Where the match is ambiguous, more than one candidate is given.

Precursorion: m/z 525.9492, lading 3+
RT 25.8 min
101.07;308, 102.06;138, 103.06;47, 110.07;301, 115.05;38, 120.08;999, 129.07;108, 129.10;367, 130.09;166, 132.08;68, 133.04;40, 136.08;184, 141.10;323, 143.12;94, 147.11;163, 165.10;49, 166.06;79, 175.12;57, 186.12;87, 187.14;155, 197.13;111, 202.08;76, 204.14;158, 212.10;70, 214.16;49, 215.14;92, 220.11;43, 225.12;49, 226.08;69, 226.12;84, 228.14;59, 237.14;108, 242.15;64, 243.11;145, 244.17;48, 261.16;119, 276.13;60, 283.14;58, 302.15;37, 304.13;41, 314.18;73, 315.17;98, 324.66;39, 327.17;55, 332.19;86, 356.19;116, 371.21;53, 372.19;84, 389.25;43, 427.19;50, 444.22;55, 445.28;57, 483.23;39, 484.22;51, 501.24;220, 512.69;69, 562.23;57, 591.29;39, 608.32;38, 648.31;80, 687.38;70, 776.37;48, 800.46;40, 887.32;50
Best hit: (cam)-KNSNFQLNQLQGK - uncertain, 60%; alternatively K(cam)NSNFQLNQLQGK - outside chance, 15%
Positional isomers that this scan does not fully resolve.
Measured neutral mass: 1574.826 Da
Identified fragments under the best match: Imm-Q (101.07), Imm-F (120.08), y1-H2O (129.10), y1-NH3 (130.09), y1 (147.11), b1 (186.12), y2 (204.14), b2-NH3 (283.14), y3-H2O (314.18), y3-NH3 (315.17), b5^2 (324.66), y3 (332.19), internal QLN (356.19), y4 (445.28), b4-H2O (483.23), b4-NH3 (484.22), b4 (501.24), b5 (648.31), y6 (687.38), b6 (776.37), y7 (800.46)

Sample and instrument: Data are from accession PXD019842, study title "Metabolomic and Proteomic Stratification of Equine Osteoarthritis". Taxon: Equus caballus. Protease used: trypsin. What were the spectra measured on? Q Exactive.